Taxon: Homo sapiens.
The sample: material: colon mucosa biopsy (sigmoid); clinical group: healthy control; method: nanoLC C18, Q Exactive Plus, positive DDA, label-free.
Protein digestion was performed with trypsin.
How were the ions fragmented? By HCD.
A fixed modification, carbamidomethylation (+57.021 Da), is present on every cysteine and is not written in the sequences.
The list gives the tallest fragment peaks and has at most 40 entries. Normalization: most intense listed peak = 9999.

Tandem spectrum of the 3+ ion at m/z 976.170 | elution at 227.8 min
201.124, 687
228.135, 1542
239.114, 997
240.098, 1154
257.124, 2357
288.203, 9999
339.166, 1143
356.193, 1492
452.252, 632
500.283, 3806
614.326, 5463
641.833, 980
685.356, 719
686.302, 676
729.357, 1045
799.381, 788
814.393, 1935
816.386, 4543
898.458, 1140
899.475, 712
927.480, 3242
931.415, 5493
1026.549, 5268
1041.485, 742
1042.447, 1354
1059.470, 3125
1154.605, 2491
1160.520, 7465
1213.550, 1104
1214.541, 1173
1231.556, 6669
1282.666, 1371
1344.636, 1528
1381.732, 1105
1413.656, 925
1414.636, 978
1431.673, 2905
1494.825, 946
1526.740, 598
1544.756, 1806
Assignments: 201.124 LS internal, 228.135 VQ internal, 257.124 QQ internal, 288.203 y2, 356.193 VQQ internal, 500.283 y4, 614.326 y5, 641.833 b11^2, 685.356 b6, 686.302 PTETQE internal, 729.357 y6, 814.393 b7, 816.386 y7, 927.480 b8, 931.415 y8, 1026.549 b9, 1042.447 y9-17, 1059.470 y9, 1154.605 b10, 1160.520 y10, 1213.550 y11-18, 1214.541 y11-17, 1231.556 y11, 1282.666 b11, 1344.636 y12, 1381.732 b12, 1413.656 y13-18, 1414.636 y13-17, 1431.673 y13, 1494.825 b13, 1526.740 y14-18, 1544.756 y14
First choice: KPTETQELVQQVLSLATQDSDNPDLR selected as M+1, probability 0.90
Molecular formula: C123H205N35O47 | Matched intensity: 92% | Bond coverage: 18 of 25 | From protein: AP-1 complex subunit beta-1 (AP1B1, Q10567) | Measured neutral mass: 2925.488 Da (M+1 peak)